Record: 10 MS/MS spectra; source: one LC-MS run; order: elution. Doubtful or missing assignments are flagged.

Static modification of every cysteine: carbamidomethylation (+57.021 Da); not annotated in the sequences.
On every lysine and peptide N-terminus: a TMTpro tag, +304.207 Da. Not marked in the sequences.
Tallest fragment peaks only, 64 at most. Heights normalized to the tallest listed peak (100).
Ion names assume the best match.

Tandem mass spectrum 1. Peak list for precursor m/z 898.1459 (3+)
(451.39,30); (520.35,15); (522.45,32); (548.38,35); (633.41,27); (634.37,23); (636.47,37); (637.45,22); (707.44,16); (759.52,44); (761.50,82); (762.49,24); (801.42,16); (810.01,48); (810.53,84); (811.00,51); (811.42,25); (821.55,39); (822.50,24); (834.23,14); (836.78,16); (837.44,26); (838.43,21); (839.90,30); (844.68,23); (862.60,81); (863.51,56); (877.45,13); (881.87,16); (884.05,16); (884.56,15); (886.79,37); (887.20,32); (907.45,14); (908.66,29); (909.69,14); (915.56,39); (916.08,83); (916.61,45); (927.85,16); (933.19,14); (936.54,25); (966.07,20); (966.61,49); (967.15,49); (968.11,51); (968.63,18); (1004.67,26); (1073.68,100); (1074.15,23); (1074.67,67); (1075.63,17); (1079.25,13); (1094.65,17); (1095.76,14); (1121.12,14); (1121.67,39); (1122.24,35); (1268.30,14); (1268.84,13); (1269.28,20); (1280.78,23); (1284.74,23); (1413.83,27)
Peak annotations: 451.39 = y1 | 520.35 = b2 | 522.45 = y2 | 633.41 = b3 | 636.47 = y3 | 761.50 = b4 or y11^2+ | 810.01 = y12^2+ | 821.55 = y5 | 822.50 = y5 isotope | 862.60 = b5 | 863.51 = b5 isotope | 908.66 = y6 | 909.69 = y6 isotope | 915.56 = y14^2+ | 966.07 = y15^2+ | 1073.68 = b7 | 1094.65 = y7 | 1095.76 = y7 isotope | 1121.12 = b18^2+ | 1284.74 = b9
Top hit: SQIQTPNPNQGQWSGQNAK picked at isotope +1 [very weak]; else SQIQTPN(deam)PNQGQWSGQNAK [very weak]; else SQIQTPNPNQ(deam)GQWSGQNAK [very weak]; else SQIQTPNPN(deam)QGQWSGQNAK [very weak]

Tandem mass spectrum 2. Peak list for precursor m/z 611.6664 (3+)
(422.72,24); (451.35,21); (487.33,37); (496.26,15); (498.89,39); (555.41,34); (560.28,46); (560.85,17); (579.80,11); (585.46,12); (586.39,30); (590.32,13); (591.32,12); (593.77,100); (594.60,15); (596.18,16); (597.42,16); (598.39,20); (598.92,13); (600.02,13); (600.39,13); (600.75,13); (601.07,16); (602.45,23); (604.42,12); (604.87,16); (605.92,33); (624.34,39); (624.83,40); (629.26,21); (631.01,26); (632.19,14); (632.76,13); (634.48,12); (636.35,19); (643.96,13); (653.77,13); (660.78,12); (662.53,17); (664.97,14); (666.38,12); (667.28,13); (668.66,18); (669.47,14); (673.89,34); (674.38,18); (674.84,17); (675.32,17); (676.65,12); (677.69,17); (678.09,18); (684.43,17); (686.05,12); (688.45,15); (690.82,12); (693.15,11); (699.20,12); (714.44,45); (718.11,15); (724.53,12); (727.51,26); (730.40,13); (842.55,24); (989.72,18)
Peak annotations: 422.72 = b4^2+ | 487.33 = y4 | 496.26 = b5^2+ | 555.41 = b2 | 560.28 = b6^2+ | 586.39 = y5 | 605.92 = precursor-H2O^3+ | 624.34 = b7^2+ | 666.38 = b3-H2O | 673.89 = b8^2+ | 684.43 = b3 | 714.44 = y6 | 730.40 = b9^2+ | 842.55 = y7
Top hit: IHECFQQVLQAR [very strong]
Organism: Macaca mulatta | Order taken from the database: I1-H2, Q10-R12

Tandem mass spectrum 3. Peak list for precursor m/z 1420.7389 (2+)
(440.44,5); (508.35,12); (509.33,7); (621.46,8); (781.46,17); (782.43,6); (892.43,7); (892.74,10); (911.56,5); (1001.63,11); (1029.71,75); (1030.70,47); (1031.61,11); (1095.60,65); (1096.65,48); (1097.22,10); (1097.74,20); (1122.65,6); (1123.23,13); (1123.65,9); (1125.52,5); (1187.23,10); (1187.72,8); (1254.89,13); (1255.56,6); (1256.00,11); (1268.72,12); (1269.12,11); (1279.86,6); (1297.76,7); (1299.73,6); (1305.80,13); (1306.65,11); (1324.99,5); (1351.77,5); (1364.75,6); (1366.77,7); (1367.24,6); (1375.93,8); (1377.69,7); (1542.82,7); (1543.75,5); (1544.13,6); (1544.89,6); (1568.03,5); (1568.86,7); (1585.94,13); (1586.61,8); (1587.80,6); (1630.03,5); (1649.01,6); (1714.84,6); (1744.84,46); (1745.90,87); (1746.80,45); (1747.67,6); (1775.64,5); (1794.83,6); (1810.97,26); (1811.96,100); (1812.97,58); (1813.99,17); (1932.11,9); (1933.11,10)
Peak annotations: 440.44 = a1 | 508.35 = y2 | 621.46 = y3 | 781.46 = y4 | 782.43 = y4 isotope | 1001.63 = a3 | 1029.71 = b3 | 1030.70 = b3 isotope | 1095.60 = y6 | 1096.65 = y6 isotope | 1122.65 = y13^2+ | 1187.23 = y14^2+ | 1297.76 = y8 | 1568.86 = y10-NH3 | 1585.94 = y10 | 1714.84 = y11 | 1745.90 = b9 | 1746.80 = b9 isotope | 1794.83 = y12-NH3 | 1811.96 = y12 | 1812.97 = y12 isotope | 1932.11 = b10 | 1933.11 = b10 isotope
Top hit: YEKPQ(deam)CQSDWQCLGK [weak]; else YEKPQCQ(deam)SDWQCLGK [very weak]; else YEKPQCQSDWQCLGK picked at isotope +1 [very weak]

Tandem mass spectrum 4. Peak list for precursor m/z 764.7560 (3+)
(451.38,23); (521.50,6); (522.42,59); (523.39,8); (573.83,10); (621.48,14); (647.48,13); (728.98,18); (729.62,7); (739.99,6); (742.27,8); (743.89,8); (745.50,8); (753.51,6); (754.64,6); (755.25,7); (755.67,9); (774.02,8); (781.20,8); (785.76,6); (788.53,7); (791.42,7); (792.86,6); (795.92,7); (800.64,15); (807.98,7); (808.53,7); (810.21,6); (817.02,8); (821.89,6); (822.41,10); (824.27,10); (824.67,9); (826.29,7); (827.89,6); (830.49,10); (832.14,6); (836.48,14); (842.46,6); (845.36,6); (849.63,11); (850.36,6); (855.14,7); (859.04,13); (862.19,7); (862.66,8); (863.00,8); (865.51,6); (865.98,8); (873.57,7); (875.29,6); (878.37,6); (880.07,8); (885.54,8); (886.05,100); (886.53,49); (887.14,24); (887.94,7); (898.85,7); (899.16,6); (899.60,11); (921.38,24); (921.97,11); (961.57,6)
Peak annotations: 451.38 = y1 | 522.42 = y2 | 523.39 = y2 isotope | 573.83 = y7^2+ or b8^2+ | 621.48 = y3 | 647.48 = b9^2+ | 728.98 = b10^2+ | 830.49 = b5-H2O | 836.48 = y5 or b12^2+ | 886.05 = b13^2+ | 921.38 = b14^2+ | 961.57 = b6
Top hit: DATQQLQGFYSQVAK [strong]
Order taken from the database: D1-L6, Q7-F9, S11-Q12

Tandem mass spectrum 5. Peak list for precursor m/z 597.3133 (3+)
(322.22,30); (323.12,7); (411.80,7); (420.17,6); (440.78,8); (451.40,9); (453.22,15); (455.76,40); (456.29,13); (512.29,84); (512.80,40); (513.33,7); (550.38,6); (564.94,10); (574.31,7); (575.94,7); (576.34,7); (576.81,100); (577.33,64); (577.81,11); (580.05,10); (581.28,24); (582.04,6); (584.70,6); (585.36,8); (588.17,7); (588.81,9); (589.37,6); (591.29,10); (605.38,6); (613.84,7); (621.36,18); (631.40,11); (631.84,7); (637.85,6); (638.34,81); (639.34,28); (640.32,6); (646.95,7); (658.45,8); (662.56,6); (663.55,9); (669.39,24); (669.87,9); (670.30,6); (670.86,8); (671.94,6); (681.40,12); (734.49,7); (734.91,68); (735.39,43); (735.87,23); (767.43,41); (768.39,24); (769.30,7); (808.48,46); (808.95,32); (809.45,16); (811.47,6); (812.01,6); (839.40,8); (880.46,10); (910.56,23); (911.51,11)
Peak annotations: 322.22 = y2 | 440.78 = y7^2+ | 453.22 = y3 | 455.76 = b7^2+ | 512.29 = b8^2+ | 576.81 = b9^2+ | 581.28 = y4 | 605.38 = b10^2+ | 621.36 = y5-NH3 | 638.34 = y5 | 639.34 = y5 isotope | 669.39 = b11^2+ | 681.40 = b4 | 734.91 = b12^2+ | 767.43 = y6 | 768.39 = y6 isotope | 808.48 = b13^2+ | 811.47 = a6 | 839.40 = b6 | 880.46 = y7 | 910.56 = b7 | 911.51 = b7 isotope
Top hit: AFSATGALEGQMFR [very strong]
Order taken from the database: A1-A4, T5-G6

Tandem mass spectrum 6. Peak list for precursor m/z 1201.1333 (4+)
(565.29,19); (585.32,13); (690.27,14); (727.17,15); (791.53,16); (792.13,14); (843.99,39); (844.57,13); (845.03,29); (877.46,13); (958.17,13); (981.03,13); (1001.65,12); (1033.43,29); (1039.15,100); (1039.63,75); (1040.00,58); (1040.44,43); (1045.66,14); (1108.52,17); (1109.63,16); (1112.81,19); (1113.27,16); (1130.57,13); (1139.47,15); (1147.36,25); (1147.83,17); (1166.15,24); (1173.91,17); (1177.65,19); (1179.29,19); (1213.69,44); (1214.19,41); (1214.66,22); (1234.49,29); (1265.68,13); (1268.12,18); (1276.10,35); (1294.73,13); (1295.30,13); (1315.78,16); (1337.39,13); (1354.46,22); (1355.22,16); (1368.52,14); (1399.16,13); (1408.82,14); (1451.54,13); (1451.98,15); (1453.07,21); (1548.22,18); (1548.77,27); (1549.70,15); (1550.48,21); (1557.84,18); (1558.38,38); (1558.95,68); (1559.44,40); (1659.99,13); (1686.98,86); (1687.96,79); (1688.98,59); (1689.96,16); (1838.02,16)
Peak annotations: 565.29 = b4^2+ | 727.17 = b7^2+ | 791.53 = b8^2+ | 843.99 = y11^2+ | 981.03 = b11^2+ | 1234.49 = b27^3+ | 1268.12 = b28^3+ | 1294.73 = b18^2+ | 1368.52 = b19^2+ | 1453.07 = b7 | 1558.38 = b22^2+ | 1686.98 = y11 | 1687.96 = y11 isotope
Top hit: TYQKPIIQ(deam)SEYGAETIVGFHQDPPLMFTEEYQK [moderate]; else TYQ(deam)KPIIQSEYGAETIVGFHQDPPLMFTEEYQK [very weak]; else TYQKPIIQSEYGAETIVGFHQDPPLMFTEEYQK picked at isotope +1 [very weak]
Organism: Macaca mulatta

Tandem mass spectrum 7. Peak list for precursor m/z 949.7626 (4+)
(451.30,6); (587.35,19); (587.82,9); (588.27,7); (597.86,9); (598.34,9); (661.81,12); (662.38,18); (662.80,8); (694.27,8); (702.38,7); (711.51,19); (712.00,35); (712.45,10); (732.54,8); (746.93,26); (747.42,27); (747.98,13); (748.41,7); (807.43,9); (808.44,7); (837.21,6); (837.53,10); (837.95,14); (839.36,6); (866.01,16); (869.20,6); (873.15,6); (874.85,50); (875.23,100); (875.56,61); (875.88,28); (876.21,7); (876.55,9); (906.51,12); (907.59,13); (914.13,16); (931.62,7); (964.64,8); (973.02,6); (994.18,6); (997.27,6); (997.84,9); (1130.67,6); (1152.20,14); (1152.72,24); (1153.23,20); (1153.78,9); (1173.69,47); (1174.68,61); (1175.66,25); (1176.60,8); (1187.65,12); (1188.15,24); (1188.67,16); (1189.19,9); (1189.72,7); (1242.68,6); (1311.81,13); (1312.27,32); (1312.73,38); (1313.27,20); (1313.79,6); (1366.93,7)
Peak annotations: 587.35 = y11^2+ | 597.86 = b7^2+ | 661.81 = b8^2+ | 694.27 = y6 | 702.38 = b3 | 711.51 = b9^2+ | 746.93 = b10^2+ | 807.43 = y7 | 839.36 = b4 | 875.23 = b18^3+ | 906.51 = y8 | 1152.20 = y19^2+ | 1153.23 = b15-H2O^2+ | 1173.69 = y11 | 1187.65 = y20^2+ | 1311.81 = b18^2+
Top hit: AYYHLLEQVAPKGDEEGIPAVVIDM(ox)SGLR picked at isotope +1 [weak]; else AYYHLLEQ(deam)VAPKGDEEGIPAVVIDM(ox)SGLR [very weak]
The extra dalton could be deamidation or an isotope peak.

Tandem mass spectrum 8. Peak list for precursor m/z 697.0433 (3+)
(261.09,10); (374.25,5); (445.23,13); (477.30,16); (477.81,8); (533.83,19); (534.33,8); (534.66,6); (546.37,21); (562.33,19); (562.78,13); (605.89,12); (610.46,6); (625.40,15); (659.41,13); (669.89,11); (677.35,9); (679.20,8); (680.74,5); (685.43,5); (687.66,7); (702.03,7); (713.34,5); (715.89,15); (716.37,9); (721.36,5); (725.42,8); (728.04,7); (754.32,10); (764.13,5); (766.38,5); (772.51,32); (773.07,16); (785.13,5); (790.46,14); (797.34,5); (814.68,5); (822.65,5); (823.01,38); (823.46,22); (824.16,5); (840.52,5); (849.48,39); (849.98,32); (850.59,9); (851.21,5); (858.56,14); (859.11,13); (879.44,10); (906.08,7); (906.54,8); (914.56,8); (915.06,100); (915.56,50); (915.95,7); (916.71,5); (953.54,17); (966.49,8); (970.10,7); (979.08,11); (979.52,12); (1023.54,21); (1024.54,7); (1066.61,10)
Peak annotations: 261.09 = y2 | 374.25 = y3 | 445.23 = y4 | 477.30 = b6^2+ | 533.83 = b7^2+ | 546.37 = y5 | 562.33 = b8^2+ | 605.89 = b9^2+ | 625.40 = b10-H2O^2+ | 659.41 = y6 | 677.35 = b4 | 715.89 = b11^2+ | 772.51 = b12^2+ or b5-H2O | 790.46 = b5 | 823.01 = b13^2+ | 849.48 = b14-H2O^2+ | 858.56 = b14^2+ | 879.44 = y8 | 906.08 = b15-H2O^2+ | 915.06 = b15^2+ | 953.54 = b6 | 966.49 = y9 | 970.10 = b16-H2O^2+ | 979.52 = b16^2+ | 1023.54 = y10 | 1024.54 = y10 isotope | 1066.61 = b7
Top hit: IDSGLYLGSGYLTAIQN [very strong]
Order taken from the database: I1-G4, G10-Y11

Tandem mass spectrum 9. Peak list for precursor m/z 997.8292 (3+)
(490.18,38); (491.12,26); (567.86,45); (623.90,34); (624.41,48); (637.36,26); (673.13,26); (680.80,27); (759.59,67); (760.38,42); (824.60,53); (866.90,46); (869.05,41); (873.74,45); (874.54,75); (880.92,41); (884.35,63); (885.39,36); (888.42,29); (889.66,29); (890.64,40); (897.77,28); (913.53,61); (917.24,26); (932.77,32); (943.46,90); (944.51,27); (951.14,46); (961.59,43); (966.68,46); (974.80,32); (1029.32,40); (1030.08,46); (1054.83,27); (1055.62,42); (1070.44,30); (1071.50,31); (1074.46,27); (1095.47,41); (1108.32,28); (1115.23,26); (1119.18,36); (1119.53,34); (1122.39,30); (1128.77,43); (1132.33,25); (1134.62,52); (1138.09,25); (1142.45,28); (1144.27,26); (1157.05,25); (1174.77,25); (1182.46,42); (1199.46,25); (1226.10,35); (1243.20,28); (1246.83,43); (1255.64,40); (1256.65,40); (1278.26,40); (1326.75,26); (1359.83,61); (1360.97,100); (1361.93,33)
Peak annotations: 490.18 = y3 | 637.36 = y4 | 759.59 = b4 | 824.60 = b12-H2O^2+ | 869.05 = b13^2+ | 874.54 = b5 | 884.35 = y6 | 885.39 = y6 isotope | 888.42 = b14-H2O^2+ | 897.77 = b14^2+ | 917.24 = b15-H2O^2+ | 961.59 = b16^2+ | 1054.83 = b18^2+ | 1070.44 = y8 | 1134.62 = b7 or b19^2+ | 1255.64 = y11 | 1256.65 = y11 isotope
Top hit: VIEIN(deam)PYLLGTM(ox)AGGAADCSFWER [weak]

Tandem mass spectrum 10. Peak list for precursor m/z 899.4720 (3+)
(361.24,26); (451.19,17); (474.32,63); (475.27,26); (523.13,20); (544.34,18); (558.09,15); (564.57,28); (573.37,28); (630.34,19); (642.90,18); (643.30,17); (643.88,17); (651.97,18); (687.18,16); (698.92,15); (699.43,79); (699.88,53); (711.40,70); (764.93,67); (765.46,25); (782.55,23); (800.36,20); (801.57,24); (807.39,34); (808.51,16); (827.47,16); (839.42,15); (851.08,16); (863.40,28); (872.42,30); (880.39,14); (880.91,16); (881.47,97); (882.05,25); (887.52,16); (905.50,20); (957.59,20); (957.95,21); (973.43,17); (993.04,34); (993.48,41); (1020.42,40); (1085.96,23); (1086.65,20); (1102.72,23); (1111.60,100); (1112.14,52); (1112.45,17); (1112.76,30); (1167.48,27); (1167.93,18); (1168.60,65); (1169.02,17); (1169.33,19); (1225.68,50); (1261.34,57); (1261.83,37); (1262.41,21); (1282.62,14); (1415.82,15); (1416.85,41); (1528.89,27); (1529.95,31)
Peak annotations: 361.24 = y2 | 474.32 = y3 | 475.27 = y3 isotope | 573.37 = y4 | 630.34 = y5 | 642.90 = b10-H2O^2+ | 651.97 = b10^2+ | 699.43 = b11-H2O^2+ | 764.93 = b12^2+ | 801.57 = b5 | 872.42 = b6 | 905.50 = y7 | 1020.42 = y8 | 1086.65 = b8 | 1102.72 = b18-H2O^2+ | 1111.60 = b18^2+ | 1167.48 = y9 | 1168.60 = b19^2+ | 1261.34 = b20^2+ | 1415.82 = b11 | 1528.89 = b12 | 1529.95 = b12 isotope
Top hit: AQALLADVDTLLFDCDGVLWR picked at isotope +1 [moderate]

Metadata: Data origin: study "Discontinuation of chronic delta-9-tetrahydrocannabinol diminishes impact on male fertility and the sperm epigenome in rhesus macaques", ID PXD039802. Taxonomy: Macaca mulatta. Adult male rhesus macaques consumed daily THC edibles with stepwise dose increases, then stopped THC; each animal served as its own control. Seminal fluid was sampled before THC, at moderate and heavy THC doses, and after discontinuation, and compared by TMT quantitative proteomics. Seminal fluid proteins digested on S-Trap micro with trypsin, labelled with TMTpro 18-plex in two plexes with pooled references; 2D reversed-phase fractionation (20 fractions), 140-min LC, Orbitrap Fusion SPS-MS3. Proteins were digested with trypsin. Measured on Orbitrap Fusion. Low-resolution MS/MS; allow 0.5 m/z on fragment masses.